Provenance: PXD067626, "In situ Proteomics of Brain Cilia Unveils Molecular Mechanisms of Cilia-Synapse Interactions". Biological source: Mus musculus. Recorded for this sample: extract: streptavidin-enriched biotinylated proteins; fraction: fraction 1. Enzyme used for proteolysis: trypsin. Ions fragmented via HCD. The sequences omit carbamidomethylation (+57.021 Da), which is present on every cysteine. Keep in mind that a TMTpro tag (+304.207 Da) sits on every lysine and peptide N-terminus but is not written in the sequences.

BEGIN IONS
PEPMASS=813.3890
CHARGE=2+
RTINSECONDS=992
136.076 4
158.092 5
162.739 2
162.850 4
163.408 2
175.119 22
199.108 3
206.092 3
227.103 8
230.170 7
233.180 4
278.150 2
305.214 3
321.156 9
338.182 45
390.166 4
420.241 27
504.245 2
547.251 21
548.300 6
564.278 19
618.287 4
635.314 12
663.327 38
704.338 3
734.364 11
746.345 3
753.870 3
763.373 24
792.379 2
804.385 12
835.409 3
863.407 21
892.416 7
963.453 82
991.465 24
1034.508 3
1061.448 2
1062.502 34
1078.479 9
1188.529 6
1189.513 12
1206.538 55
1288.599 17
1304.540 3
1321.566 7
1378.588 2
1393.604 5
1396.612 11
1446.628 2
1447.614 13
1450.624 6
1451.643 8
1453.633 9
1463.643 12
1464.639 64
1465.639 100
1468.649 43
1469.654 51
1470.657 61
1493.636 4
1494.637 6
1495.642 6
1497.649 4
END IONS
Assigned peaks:
ion	m/z
y(1) +R	175.119
y(2) +Y	338.182
y(4) +PE	564.278
y(5) +A	635.314
y(6) +Q	763.373
y(7) +E	892.416
y(8) +A	963.453
y(9) +D	1078.479
y(10) +Q	1206.538
b(1) +D	420.241
b(2) +Q	548.300
b(3) +D	663.327
b(4) +A	734.364
b(5) +E	863.407
b(6) +Q	991.465
b(7) +A	1062.502
b(9) +PE	1288.599
y(1)-NH3	158.092
y(2)-NH3	321.156
y(4)-NH3	547.251
y(5)-NH3	618.287
y(6)-NH3	746.345
y(9)-NH3	1061.448
y(10)-H2O	1188.529
y(10)-NH3	1189.513
a(5)	835.409
a(7)	1034.508
precursor-H2O++	804.385
int. PE-CO	199.108
int. PE	227.103
int. PEY	390.166
imm(Y)	136.076
tag ion	305.214
Candidate sequences:
* DQDAEQAPEYR	0.99
Modified residues: only the fixed ones; Chemical formula: C62[13C]7H105N17[15N]2O26; Monoisotopic mass: 1624.7654 Da; Explained intensity: 55%; Cleavages seen: 9 of 10; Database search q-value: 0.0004; Protein: Myelin-oligodendrocyte glycoprotein (Mog, Q61885); Location: 84-94; Neutral mass: 1624.763 Da; Residues whose order the peaks leave open: P8-E9